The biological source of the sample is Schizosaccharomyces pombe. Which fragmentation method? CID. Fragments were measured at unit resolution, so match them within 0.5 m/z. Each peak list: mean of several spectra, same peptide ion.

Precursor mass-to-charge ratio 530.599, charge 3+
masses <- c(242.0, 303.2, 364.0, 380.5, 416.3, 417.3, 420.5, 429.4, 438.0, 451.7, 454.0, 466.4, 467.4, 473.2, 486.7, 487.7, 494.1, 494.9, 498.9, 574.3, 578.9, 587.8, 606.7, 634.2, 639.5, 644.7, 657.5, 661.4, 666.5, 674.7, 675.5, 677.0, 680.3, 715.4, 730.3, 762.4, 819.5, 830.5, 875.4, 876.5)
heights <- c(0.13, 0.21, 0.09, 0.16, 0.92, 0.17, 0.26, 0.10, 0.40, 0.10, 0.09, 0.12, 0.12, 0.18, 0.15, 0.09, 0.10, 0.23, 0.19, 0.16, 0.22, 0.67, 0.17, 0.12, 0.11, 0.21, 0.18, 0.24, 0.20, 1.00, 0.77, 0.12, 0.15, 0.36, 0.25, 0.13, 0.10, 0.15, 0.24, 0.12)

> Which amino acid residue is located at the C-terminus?
R = arginine.

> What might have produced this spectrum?
LQHEHDDWLIQR (99%)

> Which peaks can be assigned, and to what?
[(303.2, "y2"), (416.3, "y3"), (417.3, "y3 isotope"), (429.4, "b7-H2O(2+)"), (438.0, "b7(2+)"), (473.2, "y7(2+)"), (578.9, "b9-H2O(2+)"), (587.8, "b9(2+)"), (674.7, "y10(2+)"), (715.4, "y5"), (830.5, "y6"), (875.4, "b7"), (876.5, "b7 isotope")]